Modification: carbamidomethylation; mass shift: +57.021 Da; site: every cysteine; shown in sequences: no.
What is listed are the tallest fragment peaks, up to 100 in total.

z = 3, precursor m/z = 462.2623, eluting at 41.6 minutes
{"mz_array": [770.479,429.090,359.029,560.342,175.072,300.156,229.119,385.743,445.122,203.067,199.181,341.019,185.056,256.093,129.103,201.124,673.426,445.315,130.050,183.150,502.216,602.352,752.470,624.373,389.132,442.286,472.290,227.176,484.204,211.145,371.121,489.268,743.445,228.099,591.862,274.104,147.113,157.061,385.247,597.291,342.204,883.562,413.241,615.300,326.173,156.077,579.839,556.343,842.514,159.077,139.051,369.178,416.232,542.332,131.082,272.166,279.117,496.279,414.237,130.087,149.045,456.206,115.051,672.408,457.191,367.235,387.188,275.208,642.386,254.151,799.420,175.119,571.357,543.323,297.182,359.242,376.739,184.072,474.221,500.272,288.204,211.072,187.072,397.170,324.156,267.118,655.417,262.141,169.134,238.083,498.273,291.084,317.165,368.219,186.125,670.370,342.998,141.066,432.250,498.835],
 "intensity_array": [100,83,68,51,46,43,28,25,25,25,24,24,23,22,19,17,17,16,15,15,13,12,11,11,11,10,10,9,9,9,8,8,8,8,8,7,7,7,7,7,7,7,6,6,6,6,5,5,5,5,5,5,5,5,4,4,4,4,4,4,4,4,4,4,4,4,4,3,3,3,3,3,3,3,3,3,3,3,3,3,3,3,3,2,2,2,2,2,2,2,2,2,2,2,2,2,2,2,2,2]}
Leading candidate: DSADLLPLDGLKK - 99%
Elemental formula: C61H105N15O21
Explained intensity: 63%
Bonds covered: 10 of 12
Measured neutral mass: 1383.765 Da
Residues whose order the peaks leave open: D1-S2, G10-L11
Interpreted peaks:
y(1)+	147.113
y(2)+	275.208
y(4)+	445.315
y(5)+	560.342
y(6)+	673.426
y(7)+	770.479
y(7)++	385.743
y(8)+	883.562
y(8)++	442.286
y(10)++	556.343
y(11)++	591.862
b(2)+	203.067
b(3)+	274.104
b(4)+	389.132
b(5)+	502.216
b(6)+	615.300
y(1)-H2O+	129.103
y(1)-NH3+	130.087
y(5)-H2O+	542.332
y(6)-H2O+	655.417
y(7)-H2O+	752.470
y(7)-H2O++	376.739
b(2)-H2O+	185.056
b(3)-H2O+	256.093
b(4)-H2O+	371.121
b(5)-H2O+	484.204
b(6)-H2O+	597.291
a(2)+	175.072
a(5)+	474.221
internal SA-CO	131.082
internal SA-H2O	141.066
internal SA	159.077
internal LP-CO	183.150
internal AD	187.072
internal LL-CO	199.181
internal DL-CO	201.124
internal LP	211.145
internal LL	227.176
internal DL	229.119
internal ADL	300.156
internal PLD	326.173
internal DLL	342.204
internal SADL	387.188
internal ADLL	413.241
internal DGLK	414.237
internal PLDGL	496.279
internal PLDGLK	624.373

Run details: Origin (species): Homo sapiens. The peptides result from digestion with trypsin. Which fragmentation method? HCD.